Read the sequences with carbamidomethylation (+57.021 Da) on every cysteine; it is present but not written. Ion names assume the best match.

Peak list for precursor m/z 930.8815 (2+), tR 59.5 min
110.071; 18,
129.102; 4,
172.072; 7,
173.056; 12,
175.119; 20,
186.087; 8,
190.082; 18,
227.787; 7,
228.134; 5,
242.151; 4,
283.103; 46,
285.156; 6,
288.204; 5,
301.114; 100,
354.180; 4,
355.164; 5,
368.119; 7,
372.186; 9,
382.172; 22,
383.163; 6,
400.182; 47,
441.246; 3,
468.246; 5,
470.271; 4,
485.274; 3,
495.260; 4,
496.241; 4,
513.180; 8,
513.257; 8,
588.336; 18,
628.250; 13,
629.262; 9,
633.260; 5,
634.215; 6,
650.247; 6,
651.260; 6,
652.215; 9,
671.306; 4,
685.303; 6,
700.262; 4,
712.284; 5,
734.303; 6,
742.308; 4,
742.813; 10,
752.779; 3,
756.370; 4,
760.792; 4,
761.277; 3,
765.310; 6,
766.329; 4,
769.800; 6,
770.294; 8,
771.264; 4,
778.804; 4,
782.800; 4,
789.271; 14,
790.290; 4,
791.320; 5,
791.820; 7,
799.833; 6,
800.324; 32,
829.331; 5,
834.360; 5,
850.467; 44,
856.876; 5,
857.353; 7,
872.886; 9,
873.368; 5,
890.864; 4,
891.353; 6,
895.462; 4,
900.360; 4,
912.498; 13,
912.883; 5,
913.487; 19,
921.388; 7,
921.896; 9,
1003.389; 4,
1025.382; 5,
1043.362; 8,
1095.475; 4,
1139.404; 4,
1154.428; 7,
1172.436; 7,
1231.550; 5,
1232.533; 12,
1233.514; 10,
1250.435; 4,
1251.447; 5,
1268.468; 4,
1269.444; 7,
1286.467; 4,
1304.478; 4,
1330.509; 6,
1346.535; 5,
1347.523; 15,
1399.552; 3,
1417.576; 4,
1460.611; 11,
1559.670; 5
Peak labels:
ion	m/z
y(5)	628.250
y(6)	765.310
y(15)^2	873.368
b(2)	173.056
b(3)	301.114
b(4)	400.182
b(5)	513.257
b(11)	1233.514
b(15)^2	857.353
y(11)-18	1330.509
b(3)-18	283.103
b(4)-18	382.172
b(4)-17	383.163
b(5)-18	495.260
b(5)-17	496.241
b(13)-18^2	734.303
b(14)-18^2	791.820
a(4)	372.186
a(5)	485.274
internal GQV	285.156
internal HDD	368.119
immonium H	110.071
Proposed sequence: DGQVINETSQHHDDLE + an aluminium ion in place of three protons (+23.958 Da) (site open) 0.90
Observed mass: 1859.748 Da

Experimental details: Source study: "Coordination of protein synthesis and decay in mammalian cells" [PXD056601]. Species: Mus musculus. Protein digestion was performed with trypsin. Note that the data were acquired on Orbitrap Exploris 480 with HCD fragmentation.